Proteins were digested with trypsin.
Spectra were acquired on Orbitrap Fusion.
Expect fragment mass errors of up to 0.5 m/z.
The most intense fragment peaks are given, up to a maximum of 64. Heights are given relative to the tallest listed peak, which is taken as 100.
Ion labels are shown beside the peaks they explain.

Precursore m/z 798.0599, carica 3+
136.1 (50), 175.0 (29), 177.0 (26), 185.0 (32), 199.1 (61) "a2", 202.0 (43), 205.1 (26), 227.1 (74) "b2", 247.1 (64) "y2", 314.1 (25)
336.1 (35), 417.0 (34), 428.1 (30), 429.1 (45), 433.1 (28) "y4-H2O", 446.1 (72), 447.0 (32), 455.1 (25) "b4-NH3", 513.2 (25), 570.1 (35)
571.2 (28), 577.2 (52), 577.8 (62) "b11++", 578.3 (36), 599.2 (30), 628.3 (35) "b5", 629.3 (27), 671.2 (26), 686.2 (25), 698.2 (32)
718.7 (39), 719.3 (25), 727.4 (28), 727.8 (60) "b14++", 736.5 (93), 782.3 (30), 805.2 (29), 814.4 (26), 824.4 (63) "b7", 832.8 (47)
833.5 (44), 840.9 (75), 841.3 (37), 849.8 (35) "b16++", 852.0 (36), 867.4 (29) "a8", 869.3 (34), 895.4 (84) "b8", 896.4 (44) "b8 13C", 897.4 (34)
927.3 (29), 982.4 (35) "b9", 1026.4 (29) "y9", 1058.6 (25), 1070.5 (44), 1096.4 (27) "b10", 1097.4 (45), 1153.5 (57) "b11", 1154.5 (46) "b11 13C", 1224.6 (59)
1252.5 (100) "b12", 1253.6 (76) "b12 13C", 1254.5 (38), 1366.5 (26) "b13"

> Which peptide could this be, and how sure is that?
ILMNRPVASNGVNSEDLMGFLD, secure

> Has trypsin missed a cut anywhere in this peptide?
None were missed.

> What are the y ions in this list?
y2 and y9.

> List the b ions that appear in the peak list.
b2, b5, b7, b8, b9, b10, b11, b12, b13, b14 and b16.